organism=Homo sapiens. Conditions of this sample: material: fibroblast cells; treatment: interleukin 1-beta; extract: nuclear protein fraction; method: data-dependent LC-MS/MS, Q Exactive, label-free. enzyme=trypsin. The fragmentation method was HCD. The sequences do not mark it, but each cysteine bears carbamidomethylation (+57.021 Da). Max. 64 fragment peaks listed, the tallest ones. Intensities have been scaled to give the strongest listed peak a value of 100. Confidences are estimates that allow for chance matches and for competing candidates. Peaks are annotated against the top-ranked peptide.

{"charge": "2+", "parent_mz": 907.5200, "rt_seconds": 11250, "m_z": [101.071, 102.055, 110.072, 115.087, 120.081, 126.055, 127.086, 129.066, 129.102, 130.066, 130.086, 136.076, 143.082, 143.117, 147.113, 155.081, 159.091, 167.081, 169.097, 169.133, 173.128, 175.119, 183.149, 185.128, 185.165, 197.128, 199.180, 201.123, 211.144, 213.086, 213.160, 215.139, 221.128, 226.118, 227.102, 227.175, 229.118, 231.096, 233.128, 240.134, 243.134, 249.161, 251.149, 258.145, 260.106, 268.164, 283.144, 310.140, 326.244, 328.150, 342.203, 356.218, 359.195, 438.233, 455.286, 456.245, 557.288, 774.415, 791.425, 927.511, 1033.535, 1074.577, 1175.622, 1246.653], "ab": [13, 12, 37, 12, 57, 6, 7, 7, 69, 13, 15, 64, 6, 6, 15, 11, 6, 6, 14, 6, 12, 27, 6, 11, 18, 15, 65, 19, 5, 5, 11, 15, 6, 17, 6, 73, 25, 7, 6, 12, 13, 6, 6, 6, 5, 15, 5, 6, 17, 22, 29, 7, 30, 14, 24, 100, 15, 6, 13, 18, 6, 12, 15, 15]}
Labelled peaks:
102.055	imm E
120.081	imm F
129.102	y1-H2O
130.086	y1-NH3
147.113	y1
185.128	internal-LA
185.165	internal-LV-CO
199.180	a2
201.123	internal-VE-CO
213.086	internal-PD
213.160	internal-LV
215.139	internal-EL-CO
227.175	b2
229.118	internal-VE
240.134	internal-EK-H2O
243.134	internal-EL
258.145	internal-EK
310.140	internal-PPD
326.244	b3
342.203	internal-LVE
359.195	y3
438.233	y4-H2O
455.286	b4
456.245	y4
557.288	y5
927.511	y8
1074.577	y9
1175.622	y10
1246.653	y11
Possible sequences:
- ILVELATFLEKTPPDK, 0.99
Modified residues: none; Elemental formula: C85H140N18O25; Theoretical neutral mass: 1813.0237 Da; Cleavages seen: 11 of 15; From protein: Myoferlin (MYOF, Q9NZM1); Residues: 537-552; Protein's organism: Homo sapiens; Order taken from the database: L9-K11, P14-D15